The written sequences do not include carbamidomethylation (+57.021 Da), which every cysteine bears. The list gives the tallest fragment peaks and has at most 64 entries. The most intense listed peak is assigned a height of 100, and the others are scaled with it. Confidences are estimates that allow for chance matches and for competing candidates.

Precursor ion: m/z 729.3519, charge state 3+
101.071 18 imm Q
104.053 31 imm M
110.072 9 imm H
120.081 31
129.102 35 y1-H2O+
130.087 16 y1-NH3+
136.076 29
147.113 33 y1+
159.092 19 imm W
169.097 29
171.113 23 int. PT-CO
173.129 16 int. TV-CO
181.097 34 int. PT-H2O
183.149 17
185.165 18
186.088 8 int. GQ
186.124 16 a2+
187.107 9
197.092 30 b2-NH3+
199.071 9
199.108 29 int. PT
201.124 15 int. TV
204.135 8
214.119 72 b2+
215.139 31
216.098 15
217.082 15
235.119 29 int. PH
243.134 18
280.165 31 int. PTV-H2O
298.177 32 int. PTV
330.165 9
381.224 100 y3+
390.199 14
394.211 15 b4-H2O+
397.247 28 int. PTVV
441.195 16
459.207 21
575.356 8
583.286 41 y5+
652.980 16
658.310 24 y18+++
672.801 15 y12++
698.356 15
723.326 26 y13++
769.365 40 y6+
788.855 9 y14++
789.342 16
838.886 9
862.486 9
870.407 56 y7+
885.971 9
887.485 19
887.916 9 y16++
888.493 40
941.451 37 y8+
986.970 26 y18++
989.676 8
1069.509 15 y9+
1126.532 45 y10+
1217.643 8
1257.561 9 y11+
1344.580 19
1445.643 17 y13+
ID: VNPTVVMTSMGQATWSDPHK (firm, 99%)
Precursor mass error: +1.9 ppm
Bond coverage: 14 of 19
Protein: L-xylulose reductase (DCXR, Q7Z4W1)
Observed mass: 2185.034 Da

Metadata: The sample was obtained from Homo sapiens. Experimental condition: method: Q Exactive, LC-MS/MS. Frag. method: HCD.